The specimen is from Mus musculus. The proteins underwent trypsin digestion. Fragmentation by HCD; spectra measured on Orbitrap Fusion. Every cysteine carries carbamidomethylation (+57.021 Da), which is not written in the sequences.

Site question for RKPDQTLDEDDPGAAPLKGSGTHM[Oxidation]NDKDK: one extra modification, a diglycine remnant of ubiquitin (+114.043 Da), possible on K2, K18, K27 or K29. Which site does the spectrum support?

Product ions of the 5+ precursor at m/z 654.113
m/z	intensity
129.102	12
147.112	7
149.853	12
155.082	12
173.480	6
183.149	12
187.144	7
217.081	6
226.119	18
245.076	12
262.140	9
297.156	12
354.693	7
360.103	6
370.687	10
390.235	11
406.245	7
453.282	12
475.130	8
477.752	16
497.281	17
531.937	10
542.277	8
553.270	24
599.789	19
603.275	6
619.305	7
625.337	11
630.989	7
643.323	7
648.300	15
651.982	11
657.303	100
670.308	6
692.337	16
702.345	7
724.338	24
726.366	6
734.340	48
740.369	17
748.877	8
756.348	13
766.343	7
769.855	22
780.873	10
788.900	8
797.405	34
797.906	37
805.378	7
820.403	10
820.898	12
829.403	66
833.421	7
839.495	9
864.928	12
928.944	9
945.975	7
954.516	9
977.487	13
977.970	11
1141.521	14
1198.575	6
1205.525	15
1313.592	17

Result: site K18, RKPDQTLDEDDPGAAPLK[GG]GSGTHM[Oxidation]NDKDK. The observation of y3 at 390.235, y11^2 at 603.275 and y6 at 766.343 is consistent with K18 and inconsistent with K27. K18 accounts for y2 at 262.140, y3 at 390.235 and y6 at 766.343, which K29 cannot do. The ions b11^2 at 657.303, b13^2 at 734.340 and y14^2 at 829.403 fit K18 and not K2.

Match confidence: 99%
Explained peaks:
- 657.303: b11^2
- 829.403: y14^2
- 734.340: b13^2
- 797.906: y14-CH4SO^2 M+1
- 797.405: y14-CH4SO^2
- 553.270: y14^3
- 724.338: y12^2
- 769.855: b14^2
- 599.789: b10^2
- 226.119: internal PGA
- 497.281: b4
- 1313.592: b11
- 477.752: b8^2
- 692.337: y12-CH4SO^2
- 1205.525: y11
- 648.300: b11-H2O^2
- 1141.521: y11-CH4SO
- 977.487: y18^2
- 297.156: internal PGAA
- 820.898: y14-NH3^2
- 453.282: internal PLK[GG]
- 129.102: y1-H2O
- 245.076: internal DE
- 864.928: y15^2
- 155.082: internal PG
- 390.235: y3
- 625.337: b5
- 651.982: y18^3
- 780.873: y13^2
- 820.403: y14-H2O^2
- 928.944: y17^2
- 262.140: y2
- 954.516: b8
- 475.130: internal DEDD
- 748.877: y13-CH4SO^2
- 542.277: b9^2
- 766.343: y6
- 147.112: y1
- 619.305: y5
- 354.693: b6-H2O^2
- 702.345: y6-CH4SO
- 805.378: b15^2
- 217.081: internal DE-CO
- 670.308: internal PDQTLD
- 1198.575: b10
- 360.103: internal DED
- 603.275: y11^2